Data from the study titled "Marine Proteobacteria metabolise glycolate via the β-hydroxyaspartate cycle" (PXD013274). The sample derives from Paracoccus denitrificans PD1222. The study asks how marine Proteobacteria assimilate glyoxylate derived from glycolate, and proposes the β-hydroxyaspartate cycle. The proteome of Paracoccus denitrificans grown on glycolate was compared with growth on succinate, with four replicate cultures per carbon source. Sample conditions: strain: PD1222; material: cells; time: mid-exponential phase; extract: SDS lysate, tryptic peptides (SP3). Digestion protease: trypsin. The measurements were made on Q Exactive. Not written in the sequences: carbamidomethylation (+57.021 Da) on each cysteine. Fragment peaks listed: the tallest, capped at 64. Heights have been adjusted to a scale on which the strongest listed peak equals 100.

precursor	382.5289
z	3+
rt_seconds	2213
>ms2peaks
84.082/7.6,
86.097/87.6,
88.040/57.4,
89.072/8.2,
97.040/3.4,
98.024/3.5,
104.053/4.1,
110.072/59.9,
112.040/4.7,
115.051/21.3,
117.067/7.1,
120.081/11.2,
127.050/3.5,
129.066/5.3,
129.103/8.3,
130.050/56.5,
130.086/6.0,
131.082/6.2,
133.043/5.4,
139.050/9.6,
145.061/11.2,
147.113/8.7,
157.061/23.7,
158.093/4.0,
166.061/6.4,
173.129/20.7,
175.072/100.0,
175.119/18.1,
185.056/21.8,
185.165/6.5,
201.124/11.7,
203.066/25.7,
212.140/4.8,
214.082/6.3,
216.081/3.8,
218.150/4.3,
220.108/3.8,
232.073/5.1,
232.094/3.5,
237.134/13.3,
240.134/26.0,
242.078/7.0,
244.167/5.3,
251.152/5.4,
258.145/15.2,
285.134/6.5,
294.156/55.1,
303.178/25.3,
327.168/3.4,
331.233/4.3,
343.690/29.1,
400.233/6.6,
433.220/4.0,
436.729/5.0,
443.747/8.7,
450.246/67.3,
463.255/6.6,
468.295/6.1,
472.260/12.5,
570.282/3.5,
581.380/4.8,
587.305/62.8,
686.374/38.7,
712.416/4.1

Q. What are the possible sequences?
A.
1) DSGSIVHFGAR	firm

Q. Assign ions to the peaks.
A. 86.097 imm L/I, 88.040 a1, 110.072 imm H, 117.067 int SG-28, 120.081 imm F, 127.050 int SG-18, 129.066 int GA, 145.061 int SG, 158.093 y1-17, 173.129 int SI-28, 175.072 a2, 175.119 y1, 185.056 b2-18, 201.124 int SI, 203.066 b2, 232.094 a3, 237.134 int VH, 240.134 int GSI-18, 242.078 b3-18, 258.145 int GSI, 285.134 int HF, 294.156 y5(2+), 303.178 y3, 343.690 y6(2+), 400.233 y7(2+), 433.220 y4-17, 443.747 y8(2+), 450.246 y4, 463.255 y9-18(2+), 472.260 y9(2+), 570.282 y5-17, 587.305 y5, 686.374 y6
Likely interfering peptide: DSACMLHLAK (3+, m/z 382.52): 147.113 y1, 218.150 y2, 331.233 y3, 468.295 y4, 581.380 y5, 712.416 y6